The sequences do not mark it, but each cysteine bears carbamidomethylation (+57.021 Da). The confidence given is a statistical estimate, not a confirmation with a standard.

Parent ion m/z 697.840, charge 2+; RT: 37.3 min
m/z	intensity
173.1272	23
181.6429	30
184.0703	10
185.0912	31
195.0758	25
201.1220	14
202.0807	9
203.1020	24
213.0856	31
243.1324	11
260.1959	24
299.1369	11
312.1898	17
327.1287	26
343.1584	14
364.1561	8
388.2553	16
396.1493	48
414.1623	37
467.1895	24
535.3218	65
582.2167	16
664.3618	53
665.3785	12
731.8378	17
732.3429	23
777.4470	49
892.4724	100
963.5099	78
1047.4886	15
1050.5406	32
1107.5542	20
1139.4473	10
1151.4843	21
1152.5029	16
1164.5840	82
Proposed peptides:
- ETGGSADLEFQIK, 99%
Theoretical neutral mass: 1393.6725 Da | Protein match: Aspartyl aminopeptidase 4 (APE4, P38821) | Location: 460-472 | Taxon: Saccharomyces cerevisiae | Measured neutral mass: 1393.665 Da
Peak identities: {"184.0703": "internal GGS-H2O", "202.0807": "internal GGS", "203.1020": "a2", "213.0856": "b2-H2O", "243.1324": "internal LE", "260.1959": "y2", "327.1287": "b4-H2O", "388.2553": "y3", "414.1623": "b5-H2O", "535.3218": "y4", "664.3618": "y5", "777.4470": "y6", "892.4724": "y7", "963.5099": "y8", "1050.5406": "y9", "1107.5542": "y10", "1164.5840": "y11"}

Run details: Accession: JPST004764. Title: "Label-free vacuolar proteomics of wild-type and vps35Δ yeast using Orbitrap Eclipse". This sample is of Saccharomyces cerevisiae origin. Vacuole isolation from stationary-phase cells; digestion with the Preomics iST kit; label-free DDA on an Orbitrap Eclipse with FAIMS (-45/-65 V); Proteome Discoverer search against UniProt yeast, 1% FDR. Sample details: strain: BY4741; material: isolated vacuoles; genotype: vps35 deletion; time: stationary phase. The peptides come from proteins digested with trypsin. MS instrument: Orbitrap Eclipse | fragmentation: HCD.